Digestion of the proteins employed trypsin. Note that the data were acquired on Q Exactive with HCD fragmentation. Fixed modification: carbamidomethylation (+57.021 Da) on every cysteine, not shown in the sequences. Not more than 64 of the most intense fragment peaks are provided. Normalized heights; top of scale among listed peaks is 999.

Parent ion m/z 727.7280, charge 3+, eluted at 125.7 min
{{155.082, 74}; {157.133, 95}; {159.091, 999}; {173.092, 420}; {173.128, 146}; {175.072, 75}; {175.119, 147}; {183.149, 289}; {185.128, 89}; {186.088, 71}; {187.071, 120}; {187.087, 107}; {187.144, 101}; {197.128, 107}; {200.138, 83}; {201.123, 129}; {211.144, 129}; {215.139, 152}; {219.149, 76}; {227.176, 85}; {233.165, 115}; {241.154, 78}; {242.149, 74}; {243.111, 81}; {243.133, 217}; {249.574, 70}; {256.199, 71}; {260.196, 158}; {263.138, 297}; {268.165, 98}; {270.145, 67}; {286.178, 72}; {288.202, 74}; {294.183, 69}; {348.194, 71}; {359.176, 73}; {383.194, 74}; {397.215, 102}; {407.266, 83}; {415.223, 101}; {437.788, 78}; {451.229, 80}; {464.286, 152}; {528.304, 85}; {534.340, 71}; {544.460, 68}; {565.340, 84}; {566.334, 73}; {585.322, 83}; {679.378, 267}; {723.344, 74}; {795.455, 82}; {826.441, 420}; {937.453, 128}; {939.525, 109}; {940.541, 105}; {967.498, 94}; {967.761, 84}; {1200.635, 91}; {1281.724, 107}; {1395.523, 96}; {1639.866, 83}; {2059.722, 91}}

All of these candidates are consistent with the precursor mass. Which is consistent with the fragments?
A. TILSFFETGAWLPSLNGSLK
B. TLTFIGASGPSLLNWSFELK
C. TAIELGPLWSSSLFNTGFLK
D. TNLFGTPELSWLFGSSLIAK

TAIELGPLWSSSLFNTGFLK, option C. How many b and y ions match? 2 for A, 2 for B, 14 for C and 0 for D.

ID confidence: secure, 99%
Assigned peaks:
y2 260.20
y3 407.27
y4 464.29
y5 565.34
y6 679.38
y7 826.44
y8 939.53
y11 1200.64
b2 173.09
b3 286.18
b4 415.22
b5 528.30
b6 585.32
b8 795.46
b2-H2O 155.08
b3-H2O 268.17
b4-H2O 397.22
int. AI-CO 157.13
int. SL-CO 173.13
int. SS 175.07
int. PL-CO 183.15
int. AI 185.13
int. SL 201.12
int. PL 211.14
int. IE-CO 215.14
int. IE 243.13
int. SLF 348.19
imm(W) 159.09